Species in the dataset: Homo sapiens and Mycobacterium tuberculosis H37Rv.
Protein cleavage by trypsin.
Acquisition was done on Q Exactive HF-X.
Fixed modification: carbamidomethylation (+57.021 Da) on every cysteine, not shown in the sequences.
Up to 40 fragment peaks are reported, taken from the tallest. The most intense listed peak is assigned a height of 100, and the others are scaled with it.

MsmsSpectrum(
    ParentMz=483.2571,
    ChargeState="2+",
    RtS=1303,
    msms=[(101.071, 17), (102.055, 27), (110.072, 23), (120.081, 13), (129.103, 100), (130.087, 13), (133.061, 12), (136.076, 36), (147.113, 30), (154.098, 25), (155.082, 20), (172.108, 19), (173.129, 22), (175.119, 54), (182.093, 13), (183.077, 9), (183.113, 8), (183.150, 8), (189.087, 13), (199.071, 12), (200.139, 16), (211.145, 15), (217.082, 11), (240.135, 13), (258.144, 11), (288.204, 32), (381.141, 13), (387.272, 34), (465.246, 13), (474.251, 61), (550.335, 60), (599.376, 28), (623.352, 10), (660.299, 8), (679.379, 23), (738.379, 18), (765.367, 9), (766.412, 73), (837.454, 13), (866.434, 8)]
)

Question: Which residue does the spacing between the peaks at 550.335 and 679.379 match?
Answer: The match is glutamate (E): gap 129.044, residue mass 129.043.

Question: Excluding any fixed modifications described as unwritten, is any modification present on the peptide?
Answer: Nope.

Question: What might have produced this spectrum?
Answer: QASEYVIR [99%]

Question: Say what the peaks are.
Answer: a1 at 101.071, imm(E) at 102.055, imm(Y) at 136.076, a2 at 172.108, y1 at 175.119, b2-H2O at 182.093, b2-NH3 at 183.077, int(SE-CO) at 189.087, int(SE-H2O) at 199.071, int(SE) at 217.082, y2 at 288.204, y3 at 387.272, precursor-H2O(2+) at 474.251, y4 at 550.335, b6-H2O at 660.299, y5 at 679.379, y6 at 766.412, y7 at 837.454

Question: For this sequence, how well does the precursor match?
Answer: With a calculated m/z of 483.2562, the error comes to +1.9 ppm.

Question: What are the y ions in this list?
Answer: y1, y2, y3, y4, y5, y6 and y7.

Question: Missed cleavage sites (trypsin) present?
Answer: Missed sites: 0.

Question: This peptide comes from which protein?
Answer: Peptidoglycan endopeptidase RipA (ripA, O53168, Mycobacterium tuberculosis), residues 341 to 348.